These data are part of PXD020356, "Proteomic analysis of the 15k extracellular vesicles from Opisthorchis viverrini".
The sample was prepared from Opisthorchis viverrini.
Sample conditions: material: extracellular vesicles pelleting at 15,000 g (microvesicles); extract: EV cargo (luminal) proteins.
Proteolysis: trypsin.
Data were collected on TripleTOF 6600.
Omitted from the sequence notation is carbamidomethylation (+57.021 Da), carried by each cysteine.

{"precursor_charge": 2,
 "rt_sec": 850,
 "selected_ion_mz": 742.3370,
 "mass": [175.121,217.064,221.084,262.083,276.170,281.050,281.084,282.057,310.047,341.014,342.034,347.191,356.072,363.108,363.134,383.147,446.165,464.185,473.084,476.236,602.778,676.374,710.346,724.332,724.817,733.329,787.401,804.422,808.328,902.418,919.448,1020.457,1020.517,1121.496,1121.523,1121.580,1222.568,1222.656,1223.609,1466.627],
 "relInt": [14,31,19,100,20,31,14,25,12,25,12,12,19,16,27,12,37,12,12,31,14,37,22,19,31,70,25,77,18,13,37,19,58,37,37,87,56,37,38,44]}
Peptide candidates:
#1 M(+15.99)NTTTDQSLEATR, probability 99%
Elemental formula: C57H98N18O26S | Share of listed intensity explained: 48% | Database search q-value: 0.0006 | Source protein: t-SNARE coiled-coil homology domain-containing protein (T265_06001, A0A074ZTZ7) | Position in protein: 93-105 | Taxon: Opisthorchis viverrini | Neutral mass: 1482.659 Da | Stretches of unproven order: M1-N2, S8-A11
Annotation:
175.121 y1
262.083 b2
276.170 y2
363.134 b3
446.165 b4-18
464.185 b4
676.374 y6
710.346 precursor-64^2+
733.329 precursor-18^2+
787.401 y7-17
804.422 y7
808.328 b7
902.418 y8-17
919.448 y8
1121.523 y10
1222.568 y11